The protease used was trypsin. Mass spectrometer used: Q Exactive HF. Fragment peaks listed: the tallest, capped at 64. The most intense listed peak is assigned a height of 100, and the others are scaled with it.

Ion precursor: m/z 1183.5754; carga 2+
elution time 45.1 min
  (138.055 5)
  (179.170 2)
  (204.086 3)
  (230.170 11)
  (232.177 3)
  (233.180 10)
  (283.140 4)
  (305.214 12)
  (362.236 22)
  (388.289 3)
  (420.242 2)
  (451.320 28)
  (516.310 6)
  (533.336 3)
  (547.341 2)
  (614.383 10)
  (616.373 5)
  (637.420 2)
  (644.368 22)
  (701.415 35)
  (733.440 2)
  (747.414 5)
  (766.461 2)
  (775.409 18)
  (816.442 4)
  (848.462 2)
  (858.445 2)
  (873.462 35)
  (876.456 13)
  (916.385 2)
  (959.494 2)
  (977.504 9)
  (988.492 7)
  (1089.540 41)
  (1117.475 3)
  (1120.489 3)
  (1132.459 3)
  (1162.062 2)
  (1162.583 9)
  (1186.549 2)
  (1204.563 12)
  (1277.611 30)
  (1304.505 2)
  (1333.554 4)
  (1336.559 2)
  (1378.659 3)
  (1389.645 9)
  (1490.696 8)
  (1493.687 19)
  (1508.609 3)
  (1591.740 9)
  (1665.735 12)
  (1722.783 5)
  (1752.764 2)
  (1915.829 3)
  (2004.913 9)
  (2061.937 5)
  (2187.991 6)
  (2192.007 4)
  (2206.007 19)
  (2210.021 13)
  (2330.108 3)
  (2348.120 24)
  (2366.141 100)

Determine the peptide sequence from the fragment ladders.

Precursor m/z 1183.5754 at 2+ works out to 2365.136 Da neutral mass.

Start at 19.018 (water plus a proton) and follow the y series from the C-terminus:
y1 451.320: +432.302 = K(+304.21)
y2 614.383: +163.063 = Y
y3 701.415: +87.032 = S
y4 816.442: +115.027 = D
y5 873.462: +57.020 = G
y6 988.492: +115.030 = D
y7 1089.540: +101.048 = T
y8 1204.563: +115.023 = D
y10 1389.645: +185.082 = a gap, perhaps A + N, or G + Q
y11 1490.696: +101.051 = T
y12 1591.740: +101.044 = T
y13 1722.783: +131.043 = M
y? 2004.913: +282.130 = a stretch that the mass alone does not identify
Delta (MH+ - last y): 361.23 = G with the terminal +304.21

b ladder (N-terminus first), start = proton (1.007):
b1 362.236: +361.229 = G with the terminal +304.21
b3 516.310: +154.074 = a gap, perhaps G + P
b4 644.368: +128.058 = Q
b5 775.409: +131.041 = M
b6 876.456: +101.047 = T
b7 977.504: +101.048 = T
b9 1162.583: +185.079 = a gap, perhaps A + N, or G + Q
b10 1277.611: +115.028 = D
b11 1378.659: +101.048 = T
b12 1493.687: +115.028 = D
b14 1665.735: +172.048 = a gap, perhaps D + G
b15 1752.764: +87.029 = S
b16 1915.829: +163.065 = Y
Between the last b ion and the whole peptide (MH+ - H2O): 432.30 = K(+304.21)

The steps fix [TMTpro]-G<gap 154.074>QMTT<gap 185.079>DTDGDSYK[TMTpro], where a mass stands for residues that they leave open.

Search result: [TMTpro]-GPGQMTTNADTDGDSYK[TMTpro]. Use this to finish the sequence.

154.074: PG, 154.074 by calculation
185.079: NA, 185.080 by calculation
Peptide mass: 2365.135 Da (calculated).

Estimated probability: 99%
Identified fragments: 451.320 y1, 614.383 y2, 701.415 y3, 816.442 y4, 873.462 y5, 988.492 y6, 1089.540 y7, 1204.563 y8, 1389.645 y10, 1490.696 y11, 1591.740 y12, 1722.783 y13, 2004.913 y16, 362.236 b1, 516.310 b3, 644.368 b4, 775.409 b5, 876.456 b6, 977.504 b7, 1162.583 b9, 1277.611 b10, 1378.659 b11, 1493.687 b12, 1665.735 b14, 1752.764 b15, 1915.829 b16, 1186.549 y8-18, 858.445 b6-18, 959.494 b7-18, 616.373 a4, 747.414 a5, 848.462 a6, 2366.141 precursor, 283.140 int(PGQ), 305.214 intact tag